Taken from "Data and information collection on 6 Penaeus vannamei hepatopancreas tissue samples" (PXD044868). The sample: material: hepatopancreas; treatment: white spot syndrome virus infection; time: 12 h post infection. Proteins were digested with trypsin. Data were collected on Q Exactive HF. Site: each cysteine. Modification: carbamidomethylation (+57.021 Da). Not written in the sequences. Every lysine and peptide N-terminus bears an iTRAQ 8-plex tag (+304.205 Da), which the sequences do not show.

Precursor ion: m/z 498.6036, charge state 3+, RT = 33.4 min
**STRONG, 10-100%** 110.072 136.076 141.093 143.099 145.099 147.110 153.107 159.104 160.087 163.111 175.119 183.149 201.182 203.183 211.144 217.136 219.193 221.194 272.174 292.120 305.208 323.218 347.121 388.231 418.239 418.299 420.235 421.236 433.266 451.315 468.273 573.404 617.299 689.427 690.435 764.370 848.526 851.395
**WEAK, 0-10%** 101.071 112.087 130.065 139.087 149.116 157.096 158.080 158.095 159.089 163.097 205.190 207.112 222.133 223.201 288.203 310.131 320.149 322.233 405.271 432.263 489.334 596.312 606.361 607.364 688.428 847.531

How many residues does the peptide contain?
Residues: 10.

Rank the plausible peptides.
1) QPLSFNDNVR: secure, 99%

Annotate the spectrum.
101.071 -> imm(Q) | 112.087 -> imm(R-17) | 158.095 -> y1-17 | 175.119 -> y1 | 388.231 -> y3 | 405.271 -> a1 | 433.266 -> b1 | 617.299 -> y5 | 764.370 -> y6 | 851.395 -> y7

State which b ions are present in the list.
b1.